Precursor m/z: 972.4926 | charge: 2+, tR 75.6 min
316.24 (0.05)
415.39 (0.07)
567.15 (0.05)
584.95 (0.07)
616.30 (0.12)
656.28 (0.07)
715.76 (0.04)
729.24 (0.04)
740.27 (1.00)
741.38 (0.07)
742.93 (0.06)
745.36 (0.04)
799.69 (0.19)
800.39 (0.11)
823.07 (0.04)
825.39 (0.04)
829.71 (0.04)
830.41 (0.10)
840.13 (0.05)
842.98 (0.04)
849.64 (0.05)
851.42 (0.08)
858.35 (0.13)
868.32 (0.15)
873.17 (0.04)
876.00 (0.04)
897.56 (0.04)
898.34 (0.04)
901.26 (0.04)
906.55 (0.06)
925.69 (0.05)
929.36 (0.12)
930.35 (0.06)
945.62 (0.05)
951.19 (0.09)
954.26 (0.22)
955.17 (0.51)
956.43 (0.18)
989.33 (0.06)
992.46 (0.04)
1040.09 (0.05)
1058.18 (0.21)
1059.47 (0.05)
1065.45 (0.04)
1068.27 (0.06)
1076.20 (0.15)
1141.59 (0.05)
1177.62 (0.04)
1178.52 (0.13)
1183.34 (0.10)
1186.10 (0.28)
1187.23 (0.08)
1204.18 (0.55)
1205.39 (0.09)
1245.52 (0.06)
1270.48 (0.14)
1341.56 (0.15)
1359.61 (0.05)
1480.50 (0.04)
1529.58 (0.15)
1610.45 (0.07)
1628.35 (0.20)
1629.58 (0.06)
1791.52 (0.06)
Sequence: ELC(+57.02)SLASDLSQPDLVYK(+6.02)
Certainty: 0.99
Calculated monoisotopic mass: 1942.9653 Da
Mass error: +2.7 ppm
Intensity explained: 56%
Backbone bonds with an ion: 10 of 16
Source protein: Proteasome adapter and scaffold protein ECM29 (Ecpas, Q6PDI5)
Taxon: Mus musculus
Residues whose order the peaks leave open: E1-L5, P12-L14
Marked peaks:
ion	m/z
b5-18	584.95
b6-18	656.28
y6	740.27
y6 isotope	741.38
b7-18	742.93
b8-18	858.35
y7	868.32
b8	876.00
y8	955.17
b9	989.33
b10-18	1058.18
y9	1068.27
b10	1076.20
y10	1183.34
b11	1204.18
y11	1270.48
y12	1341.56
b14	1529.58
b15-18	1610.45
b15	1628.35
b16	1791.52

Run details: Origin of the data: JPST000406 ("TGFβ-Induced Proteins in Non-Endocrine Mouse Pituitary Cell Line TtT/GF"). This sample is of Mus musculus origin. The protease here was trypsin. The instrument in this experiment was LTQ Orbitrap. Fragment tolerance: 0.5 m/z.